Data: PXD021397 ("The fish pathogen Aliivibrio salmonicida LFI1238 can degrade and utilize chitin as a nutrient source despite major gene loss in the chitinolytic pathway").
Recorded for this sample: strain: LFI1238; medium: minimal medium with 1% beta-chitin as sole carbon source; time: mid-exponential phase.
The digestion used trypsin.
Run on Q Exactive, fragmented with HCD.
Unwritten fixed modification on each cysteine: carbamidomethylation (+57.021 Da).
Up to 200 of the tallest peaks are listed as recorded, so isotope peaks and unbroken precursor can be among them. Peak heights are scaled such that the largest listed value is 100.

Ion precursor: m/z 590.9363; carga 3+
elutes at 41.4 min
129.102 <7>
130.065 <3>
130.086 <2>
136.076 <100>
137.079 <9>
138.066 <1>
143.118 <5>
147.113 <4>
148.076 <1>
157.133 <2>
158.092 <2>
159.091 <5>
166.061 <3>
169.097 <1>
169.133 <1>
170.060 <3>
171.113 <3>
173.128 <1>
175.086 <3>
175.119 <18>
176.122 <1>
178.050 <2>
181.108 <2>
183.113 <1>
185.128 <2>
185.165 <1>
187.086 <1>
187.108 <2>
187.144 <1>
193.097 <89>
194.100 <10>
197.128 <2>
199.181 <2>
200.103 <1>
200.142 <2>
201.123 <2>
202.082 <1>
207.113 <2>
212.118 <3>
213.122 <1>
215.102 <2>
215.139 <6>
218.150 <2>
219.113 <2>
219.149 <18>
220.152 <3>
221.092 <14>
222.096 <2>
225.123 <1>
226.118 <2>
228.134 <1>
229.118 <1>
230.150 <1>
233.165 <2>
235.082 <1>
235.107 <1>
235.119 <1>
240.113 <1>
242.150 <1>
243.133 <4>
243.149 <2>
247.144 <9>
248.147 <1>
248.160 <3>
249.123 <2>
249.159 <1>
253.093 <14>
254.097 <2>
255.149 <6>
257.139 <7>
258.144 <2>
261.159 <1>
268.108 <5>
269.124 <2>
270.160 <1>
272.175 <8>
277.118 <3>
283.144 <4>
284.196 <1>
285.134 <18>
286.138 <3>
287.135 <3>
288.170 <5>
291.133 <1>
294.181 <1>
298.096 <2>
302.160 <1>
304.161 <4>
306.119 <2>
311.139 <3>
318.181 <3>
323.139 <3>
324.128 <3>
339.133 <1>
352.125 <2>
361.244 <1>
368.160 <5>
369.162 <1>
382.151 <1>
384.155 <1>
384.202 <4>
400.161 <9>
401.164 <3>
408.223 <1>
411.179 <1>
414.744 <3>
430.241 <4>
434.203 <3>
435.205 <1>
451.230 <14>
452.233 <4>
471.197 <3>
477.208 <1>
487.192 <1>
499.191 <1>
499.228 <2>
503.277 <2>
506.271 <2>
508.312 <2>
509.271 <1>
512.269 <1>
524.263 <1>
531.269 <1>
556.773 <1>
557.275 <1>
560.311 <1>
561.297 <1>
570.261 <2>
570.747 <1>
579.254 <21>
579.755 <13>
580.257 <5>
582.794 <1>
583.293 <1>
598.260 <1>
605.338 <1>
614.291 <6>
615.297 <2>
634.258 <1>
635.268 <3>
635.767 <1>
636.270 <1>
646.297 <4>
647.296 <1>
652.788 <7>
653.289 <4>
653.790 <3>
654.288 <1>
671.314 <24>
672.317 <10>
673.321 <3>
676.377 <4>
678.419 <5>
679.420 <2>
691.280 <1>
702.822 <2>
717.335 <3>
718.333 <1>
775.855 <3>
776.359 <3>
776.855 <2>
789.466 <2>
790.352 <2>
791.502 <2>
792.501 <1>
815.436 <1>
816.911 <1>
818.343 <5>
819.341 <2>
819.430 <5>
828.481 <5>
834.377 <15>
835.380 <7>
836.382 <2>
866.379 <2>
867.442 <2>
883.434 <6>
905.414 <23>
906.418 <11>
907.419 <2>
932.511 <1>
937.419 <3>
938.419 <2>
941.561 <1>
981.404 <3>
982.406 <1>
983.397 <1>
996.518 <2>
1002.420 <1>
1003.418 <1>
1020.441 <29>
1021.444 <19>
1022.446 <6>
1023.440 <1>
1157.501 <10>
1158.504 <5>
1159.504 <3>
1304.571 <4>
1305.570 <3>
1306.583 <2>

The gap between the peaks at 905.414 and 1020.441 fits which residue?
The gap comes to 115.027. The residue that fits is aspartate (D), residue mass 115.027.

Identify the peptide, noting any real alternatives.
GYFVFHDAYGYFER
Estimated probability: 0.99
Other possibilities: nothing close

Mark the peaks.
136.076 -> Imm-Y, 193.097 -> a2, 1020.441 -> y8, 671.314 -> y5, 905.414 -> y7, 579.254 -> b10 2+, 1021.444 -> y8 isotope, 175.119 -> y1, 219.149 -> int. FV-CO, 285.134 -> int. FH, 834.377 -> y6, 221.092 -> b2, 253.093 -> int. HD, 451.230 -> y3, 579.755 -> b10 2+ isotope, 906.418 -> y7 isotope, 194.100 -> a2 isotope, 672.317 -> y5 isotope, 1157.501 -> b10, 400.161 -> int. FHD, 137.079 -> Imm-Y isotope, 247.144 -> int. FV, 652.788 -> y10 2+, 835.380 -> y6 isotope, 257.139 -> int. FH-CO, 614.291 -> b5, 1022.446 -> y8 2nd isotope, 1158.504 -> b10 isotope, 368.160 -> b3, 580.257 -> b10 2+ 2nd isotope, 653.289 -> y10 2+ isotope, 283.144 -> int. YF-CO, 304.161 -> y2, 1304.571 -> y10, 452.233 -> y3 isotope, 384.202 -> int. VFH, 775.855 -> y12 2+, 311.139 -> int. YF, 286.138 -> int. FH isotope, 401.164 -> int. FHD isotope, 324.128 -> int. HDA, 1305.570 -> y10 isotope, 287.135 -> y2-NH3, 776.359 -> y12 2+ isotope, 937.419 -> b8, 220.152 -> int. FV-CO isotope, 434.203 -> y3-NH3, 1159.504 -> b10 2nd isotope, 673.321 -> y5 2nd isotope, 471.197 -> int. FHDA, 653.790 -> y10 2+ 2nd isotope, 277.118 -> int. FE, 907.419 -> y7 2nd isotope, 158.092 -> y1-NH3, 249.123 -> int. FE-CO, 258.144 -> int. FH-CO isotope, 836.382 -> y6 2nd isotope, 615.297 -> b5 isotope, 776.855 -> y12 2+ 2nd isotope, 499.228 -> int. VFHD, 938.419 -> b8 isotope, 226.118 -> y3 2+, 1306.583 -> y10 2nd isotope, 254.097 -> int. HD isotope, 222.096 -> b2 isotope, 866.379 -> b7, 207.113 -> int. AY-CO, 248.147 -> int. FV isotope, 1003.418 -> y8-NH3, 531.269 -> int. FVFH, 654.288 -> y10 2+ 3rd isotope, 176.122 -> y1 isotope, 557.275 -> int. YFVF, 369.162 -> b3 isotope, 487.192 -> int. HDAY, 435.205 -> y3-NH3 isotope, 384.155 -> int. YGY, 235.107 -> int. AY

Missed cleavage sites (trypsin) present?
The peptide contains none.

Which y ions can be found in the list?
y1, y2, y3, y5, y6, y7, y8, y10 and y12.

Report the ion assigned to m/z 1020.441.
It is y8 at m/z 1020.441: the last 8 residues (DAYGYFER), charge 1+.